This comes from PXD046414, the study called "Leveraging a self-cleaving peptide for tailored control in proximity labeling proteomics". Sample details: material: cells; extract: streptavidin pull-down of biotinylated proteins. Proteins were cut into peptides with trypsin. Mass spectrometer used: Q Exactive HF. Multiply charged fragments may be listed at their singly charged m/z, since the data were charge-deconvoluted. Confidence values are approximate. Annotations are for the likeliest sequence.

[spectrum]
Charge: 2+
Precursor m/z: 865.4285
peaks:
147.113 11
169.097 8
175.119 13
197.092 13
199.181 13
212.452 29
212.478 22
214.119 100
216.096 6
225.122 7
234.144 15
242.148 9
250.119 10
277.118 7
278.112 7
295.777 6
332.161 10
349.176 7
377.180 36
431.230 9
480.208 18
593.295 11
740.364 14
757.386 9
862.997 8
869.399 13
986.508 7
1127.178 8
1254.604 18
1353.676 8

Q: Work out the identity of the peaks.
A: y1 = 147.113; b2-NH3 = 197.092; b2 = 214.119; y2 = 234.144; internal NY-CO = 250.119; internal EF = 277.118; internal NY = 278.112; y3 = 349.176; b3 = 377.180; y4 = 480.208; y5 = 593.295; y6 = 740.364; y7 = 869.399; y12 = 1254.604; y13 = 1353.676

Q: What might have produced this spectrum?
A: VNYVGAGTVEFIMDSK (confidence 99%)